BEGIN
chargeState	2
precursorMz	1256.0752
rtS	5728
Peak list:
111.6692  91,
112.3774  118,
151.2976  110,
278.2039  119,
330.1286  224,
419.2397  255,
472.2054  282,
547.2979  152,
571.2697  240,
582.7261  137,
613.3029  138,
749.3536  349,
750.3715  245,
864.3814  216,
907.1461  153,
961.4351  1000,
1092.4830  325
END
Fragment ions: 419.2397 [y(3) +PFR]; 547.2979 [y(4) +Q]; 749.3536 [y(6) +SD]; 864.3814 [y(7) +N(deam)]; 961.4351 [y(8) +P]; 1092.4830 [y(9) +M]; 472.2054 [b(5)]; 571.2697 [b(6) +V]; 330.1286 [AEE internal]
Candidate peptides:
1. AAAEEVLQNYSGSVMPN(deam)SDQPFR, 90%
Mods: deamidation on N17
Formula: C107H163N29O39S
Theoretical neutral mass: 2510.1384 Da

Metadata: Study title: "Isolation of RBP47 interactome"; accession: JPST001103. The biological source of the sample is Arabidopsis thaliana. Conditions of this sample: material: leaf; extract: anti-GFP immunoprecipitate, on-bead tryptic digest. Enzyme: trypsin. MS/MS acquired on LTQ Orbitrap.